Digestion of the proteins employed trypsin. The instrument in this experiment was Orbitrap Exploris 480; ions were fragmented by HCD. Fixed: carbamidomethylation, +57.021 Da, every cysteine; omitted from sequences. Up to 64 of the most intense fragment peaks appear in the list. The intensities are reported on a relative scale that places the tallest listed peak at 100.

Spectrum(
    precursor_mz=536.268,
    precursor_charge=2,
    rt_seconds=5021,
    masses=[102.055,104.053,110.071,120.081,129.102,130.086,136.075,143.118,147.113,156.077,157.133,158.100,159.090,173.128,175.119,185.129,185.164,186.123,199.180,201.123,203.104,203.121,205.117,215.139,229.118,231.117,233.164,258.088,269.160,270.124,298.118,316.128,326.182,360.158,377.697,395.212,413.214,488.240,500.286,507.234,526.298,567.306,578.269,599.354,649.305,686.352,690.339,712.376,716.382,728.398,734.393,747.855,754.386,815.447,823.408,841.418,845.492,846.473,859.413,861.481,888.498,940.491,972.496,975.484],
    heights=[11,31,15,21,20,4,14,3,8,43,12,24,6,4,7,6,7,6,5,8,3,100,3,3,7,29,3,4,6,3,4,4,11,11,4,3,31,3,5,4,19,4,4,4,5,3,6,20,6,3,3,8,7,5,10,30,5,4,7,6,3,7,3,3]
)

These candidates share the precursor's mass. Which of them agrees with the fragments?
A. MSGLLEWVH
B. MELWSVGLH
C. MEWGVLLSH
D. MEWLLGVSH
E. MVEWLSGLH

Answer: E, MVEWLSGLH.

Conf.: near certain
Fragment assignments: {"E immonium": 102.055, "M immonium": 104.053, "H immonium": 110.071, "y1": 156.077, "W immonium": 159.090, "LS-CO internal": 173.128, "LS internal": 201.123, "a2": 203.121, "VE internal": 229.118, "b2": 231.117, "y2": 269.160, "EW-H2O internal": 298.118, "EW internal": 316.128, "y3": 326.182, "b3": 360.158, "y4": 413.214, "y5": 526.298, "y6": 712.376, "y7-H2O": 823.408, "y7": 841.418, "y8": 940.491}